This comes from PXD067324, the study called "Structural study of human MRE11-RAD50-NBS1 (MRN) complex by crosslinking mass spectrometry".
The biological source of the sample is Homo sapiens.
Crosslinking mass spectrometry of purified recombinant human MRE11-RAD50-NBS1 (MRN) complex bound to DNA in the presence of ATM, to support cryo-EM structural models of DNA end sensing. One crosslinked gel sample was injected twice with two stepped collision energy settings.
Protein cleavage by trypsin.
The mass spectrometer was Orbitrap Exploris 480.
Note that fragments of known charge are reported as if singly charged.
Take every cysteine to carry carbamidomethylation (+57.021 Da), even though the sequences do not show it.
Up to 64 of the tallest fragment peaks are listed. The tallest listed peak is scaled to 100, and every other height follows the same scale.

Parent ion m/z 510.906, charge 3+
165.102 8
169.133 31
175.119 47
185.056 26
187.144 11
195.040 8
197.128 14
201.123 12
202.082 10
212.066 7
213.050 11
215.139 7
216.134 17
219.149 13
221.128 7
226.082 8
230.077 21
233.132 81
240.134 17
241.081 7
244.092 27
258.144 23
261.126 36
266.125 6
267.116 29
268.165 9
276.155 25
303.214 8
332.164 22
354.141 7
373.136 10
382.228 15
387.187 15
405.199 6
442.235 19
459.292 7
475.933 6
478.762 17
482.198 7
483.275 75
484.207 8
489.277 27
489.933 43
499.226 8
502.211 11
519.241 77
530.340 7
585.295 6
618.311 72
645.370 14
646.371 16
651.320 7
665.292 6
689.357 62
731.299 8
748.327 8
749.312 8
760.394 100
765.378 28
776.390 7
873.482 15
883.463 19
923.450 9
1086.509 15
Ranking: {"DNSKYGTFVNEEK": 0.99}
Mods: none; Theoretical neutral mass: 1529.6998 Da; Explained intensity: 28%; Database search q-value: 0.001; Source protein: Nibrin (NBN, O60934); Position in protein: 70-82; Organism: Homo sapiens; Order not fixed by the main ion series: D1-N2, S3-K4, E12-K13
Assigned peaks:
519.24 y4
618.31 y5
765.38 y6
276.16 y2
258.14 y2-H2O
230.08 b2
387.19 y3-H2O
1086.51 y9
213.05 b2-NH3
502.21 y4-NH3
373.14 internal NEE
202.08 a2
923.45 y8
748.33 b7-H2O
749.31 b7-NH3
212.07 b2-H2O
651.32 y11^2
405.20 y3
665.29 b6